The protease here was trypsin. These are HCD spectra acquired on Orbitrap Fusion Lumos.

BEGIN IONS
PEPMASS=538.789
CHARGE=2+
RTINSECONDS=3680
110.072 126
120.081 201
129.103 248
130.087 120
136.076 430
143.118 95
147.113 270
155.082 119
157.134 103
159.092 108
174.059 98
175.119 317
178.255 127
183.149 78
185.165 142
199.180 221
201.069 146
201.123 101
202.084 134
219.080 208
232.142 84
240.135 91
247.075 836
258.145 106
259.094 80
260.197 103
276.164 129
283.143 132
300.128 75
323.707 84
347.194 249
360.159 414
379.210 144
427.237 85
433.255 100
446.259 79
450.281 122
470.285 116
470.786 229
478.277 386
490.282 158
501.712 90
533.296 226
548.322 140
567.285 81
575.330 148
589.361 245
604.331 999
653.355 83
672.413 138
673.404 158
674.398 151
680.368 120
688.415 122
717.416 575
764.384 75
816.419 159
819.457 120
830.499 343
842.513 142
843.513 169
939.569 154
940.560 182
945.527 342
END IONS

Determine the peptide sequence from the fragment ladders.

The uncharged mass of the precursor at m/z 538.789 (2+) is 1075.563 Da.

y ions, from the C-terminus, starting at water plus a proton (19.018):
y1 147.113: +128.095 = K
y3 347.194: +200.081 = a gap that fits A + E (order open)
y4 446.259: +99.065 = V
y5 533.296: +87.037 = S
y6 604.331: +71.035 = A
y7 717.416: +113.085 = L/I
y8 830.499: +113.083 = L/I
y9 945.527: +115.028 = D
Difference between MH+ and the last y ion: 131.04 = M

The b-ion series, read from the N-terminus, with a start of 1.007 (one proton):
b2 247.075: +246.068 = a gap that fits D + M (order open)
b3 360.159: +113.084 = L/I

That gives MDLLASV<gap 200.081>K; these steps do not settle the rest. L = Leu or Ile.

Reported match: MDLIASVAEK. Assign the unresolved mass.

200.081 = AE (calculated 200.080)
Its calculated mass is 1075.558 Da, and the precursor gives 1075.563.

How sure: near certain, 99%
Marked peaks:
mz,ion
129.103,y1-H2O
130.087,y1-NH3
147.113,y1
219.080,a2
247.075,b2
258.145,y2-H2O
347.194,y3
360.159,b3
446.259,y4
533.296,y5
604.331,y6
717.416,y7
830.499,y8
945.527,y9
Likely interfering peptide: LGAHVPVPGINNAILK (3+), giving y2 260.197, b4 379.210, b5 478.277, b6 575.330, b7 674.398, y8 842.513, y9 939.569